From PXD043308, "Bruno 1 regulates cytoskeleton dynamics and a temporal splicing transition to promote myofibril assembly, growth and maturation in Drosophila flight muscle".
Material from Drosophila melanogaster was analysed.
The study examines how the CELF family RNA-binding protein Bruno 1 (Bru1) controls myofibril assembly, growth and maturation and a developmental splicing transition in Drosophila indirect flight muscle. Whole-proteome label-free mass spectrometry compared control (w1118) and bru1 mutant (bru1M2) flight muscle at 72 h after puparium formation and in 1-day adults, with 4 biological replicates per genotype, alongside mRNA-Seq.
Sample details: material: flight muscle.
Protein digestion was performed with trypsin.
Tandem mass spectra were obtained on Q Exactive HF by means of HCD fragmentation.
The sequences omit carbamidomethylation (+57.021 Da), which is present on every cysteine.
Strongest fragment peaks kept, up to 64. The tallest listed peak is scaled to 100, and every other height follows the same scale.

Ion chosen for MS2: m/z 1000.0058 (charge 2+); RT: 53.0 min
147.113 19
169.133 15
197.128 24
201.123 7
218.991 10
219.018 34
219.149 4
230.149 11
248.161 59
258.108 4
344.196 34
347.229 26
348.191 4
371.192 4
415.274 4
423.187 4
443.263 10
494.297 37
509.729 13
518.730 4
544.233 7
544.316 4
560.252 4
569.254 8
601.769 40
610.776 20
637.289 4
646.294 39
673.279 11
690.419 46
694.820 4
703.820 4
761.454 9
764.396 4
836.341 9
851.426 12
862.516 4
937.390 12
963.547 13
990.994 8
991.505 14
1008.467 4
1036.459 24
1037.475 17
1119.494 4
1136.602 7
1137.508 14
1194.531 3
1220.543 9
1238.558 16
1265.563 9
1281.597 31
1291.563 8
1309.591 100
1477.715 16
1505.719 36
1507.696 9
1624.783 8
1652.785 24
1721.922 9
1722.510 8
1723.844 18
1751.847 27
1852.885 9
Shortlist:
1) REEEEYTVTTAPVFVTK, probability 0.99
Modified residues: none | Formula: C89H139N21O31 | Monoisotopic mass: 1997.9946 Da | Precursor error: +1.2 ppm | Matched intensity: 79% | Bonds covered: 13 of 16 | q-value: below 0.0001 | Taxon: Drosophila melanogaster | Stretches of unproven order: R1-E4
Assigned peaks: y(1) at 147.113 | internal PV-CO at 169.133 | internal PV at 197.128 | internal TV at 201.123 | y(2)-H2O at 230.149 | y(2) at 248.161 | internal PVF at 344.196 | y(3) at 347.229 | internal FVT at 348.191 | internal TTAP at 371.192 | internal PVFV at 443.263 | y(4) at 494.297 | b(8)-H2O++ at 509.729 | b(8)++ at 518.730 | b(4) at 544.233 | internal PVFVT at 544.316 | b(9)-H2O++ at 560.252 | b(9)++ at 569.254 | b(10)-H2O++ at 610.776 | b(11)-H2O++ at 646.294 | b(5) at 673.279 | y(6) at 690.419 | b(12)-H2O++ at 694.820 | b(12)++ at 703.820 | y(7) at 761.454 | b(6) at 836.341 | b(7) at 937.390 | y(9) at 963.547 | p-H2O++ at 990.994 | a(8) at 1008.467 | b(8) at 1036.459 | b(9)-H2O at 1119.494 | b(9) at 1137.508 | b(10)-H2O at 1220.543 | b(10) at 1238.558 | a(11) at 1281.597 | b(11) at 1309.591 | a(13) at 1477.715 | b(13) at 1505.719 | a(14) at 1624.783 | b(14) at 1652.785 | a(15) at 1723.844 | b(15) at 1751.847 | b(16) at 1852.885